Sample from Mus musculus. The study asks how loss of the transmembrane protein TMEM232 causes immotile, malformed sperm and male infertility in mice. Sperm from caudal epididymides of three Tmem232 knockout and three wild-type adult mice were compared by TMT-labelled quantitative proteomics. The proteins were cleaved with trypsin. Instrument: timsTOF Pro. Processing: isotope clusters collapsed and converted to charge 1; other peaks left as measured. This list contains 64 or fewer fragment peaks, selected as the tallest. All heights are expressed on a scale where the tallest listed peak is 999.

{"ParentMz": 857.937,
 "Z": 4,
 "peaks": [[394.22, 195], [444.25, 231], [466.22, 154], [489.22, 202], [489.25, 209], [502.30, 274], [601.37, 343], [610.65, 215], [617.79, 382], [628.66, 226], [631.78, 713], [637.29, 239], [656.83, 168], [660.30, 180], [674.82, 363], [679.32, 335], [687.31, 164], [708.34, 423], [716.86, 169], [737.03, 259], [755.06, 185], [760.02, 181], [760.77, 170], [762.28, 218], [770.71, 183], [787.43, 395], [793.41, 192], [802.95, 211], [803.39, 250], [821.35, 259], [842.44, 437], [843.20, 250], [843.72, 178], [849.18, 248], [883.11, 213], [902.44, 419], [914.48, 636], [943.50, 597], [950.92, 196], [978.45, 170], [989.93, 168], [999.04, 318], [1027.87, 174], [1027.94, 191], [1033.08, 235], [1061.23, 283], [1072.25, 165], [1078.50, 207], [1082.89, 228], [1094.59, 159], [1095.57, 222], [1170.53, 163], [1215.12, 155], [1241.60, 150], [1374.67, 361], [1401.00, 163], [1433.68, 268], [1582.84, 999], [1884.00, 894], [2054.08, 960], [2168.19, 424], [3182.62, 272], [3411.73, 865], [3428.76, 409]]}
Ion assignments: {"394.22": "y_8++", "489.22": "b_8++", "502.30": "y_5+", "601.37": "y_6+", "628.66": "y_18+++", "631.78": "b_11++", "679.32": "b_12-H2O++", "708.34": "b_13-NH3++", "760.77": "y_22+++", "787.43": "y_8+", "902.44": "y_9+", "999.04": "y_19++", "1027.87": "y_29+++", "1094.59": "y_31+++", "1582.84": "y_15+", "1884.00": "y_18+", "2054.08": "y_20+"}
Possible sequences:
* M(ox)TVYLHSEN(deam)GILGLGPFPLKNEVDADVINAGK - leaning, 75%
* another sequence or form - doubtful, 25%